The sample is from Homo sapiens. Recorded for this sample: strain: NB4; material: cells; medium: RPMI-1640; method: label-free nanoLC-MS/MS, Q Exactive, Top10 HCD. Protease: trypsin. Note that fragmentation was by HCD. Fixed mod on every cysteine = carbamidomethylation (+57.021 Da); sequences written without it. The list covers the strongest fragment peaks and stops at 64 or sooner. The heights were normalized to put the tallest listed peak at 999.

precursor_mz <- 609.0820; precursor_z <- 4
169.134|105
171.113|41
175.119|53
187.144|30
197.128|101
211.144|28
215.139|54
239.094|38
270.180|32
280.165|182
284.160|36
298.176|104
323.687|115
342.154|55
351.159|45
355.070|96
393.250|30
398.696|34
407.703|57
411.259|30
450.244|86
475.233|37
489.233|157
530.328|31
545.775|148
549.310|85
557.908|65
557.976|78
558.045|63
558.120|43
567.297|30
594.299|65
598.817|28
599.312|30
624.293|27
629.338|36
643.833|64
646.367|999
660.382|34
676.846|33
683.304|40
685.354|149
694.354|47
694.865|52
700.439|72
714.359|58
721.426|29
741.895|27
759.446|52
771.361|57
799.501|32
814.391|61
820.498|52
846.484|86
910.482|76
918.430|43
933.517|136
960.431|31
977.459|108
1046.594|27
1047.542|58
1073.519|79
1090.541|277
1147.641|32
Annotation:
* 175.119 = y1
* 450.244 = y3
* 549.310 = y4
* 646.367 = y5
* 323.687 = y5++
* 759.446 = y6
* 846.484 = y7
* 933.517 = y8
* 1046.594 = y9
* 1147.641 = y10
* 351.159 = b6++
* 814.391 = b7
* 407.703 = b7++
* 977.459 = b8
* 489.233 = b8++
* 1090.541 = b9
* 545.775 = b9++
* 594.299 = b10++
* 643.833 = b11++
* 694.354 = b12++
* 629.338 = y5-NH3
* 683.304 = b6-H2O
* 342.154 = b6-H2O++
* 398.696 = b7-H2O++
* 960.431 = b8-NH3
* 1073.519 = b9-NH3
* 685.354 = b12-H2O++
* 741.895 = b13-H2O++
* 169.134 = int. PV-CO
* 187.144 = int. TL-CO
* 197.128 = int. PV
* 211.144 = int. LP
* 215.139 = int. TL
* 280.165 = int. PVT-H2O
* 298.176 = int. PVT
* 411.259 = int. LPVT
Proposed sequence: (+43.01)-HHGPQTLYLPVTLSSIPVFQR (almost certain)
PTMs: carbamylation on the N-terminus
Chemical formula: C112H173N31O30
Precursor error: +1.0 ppm
Species: Homo sapiens
Precursor neutral mass: 2432.299 Da
Order taken from the database: H1-T6, F19-Q20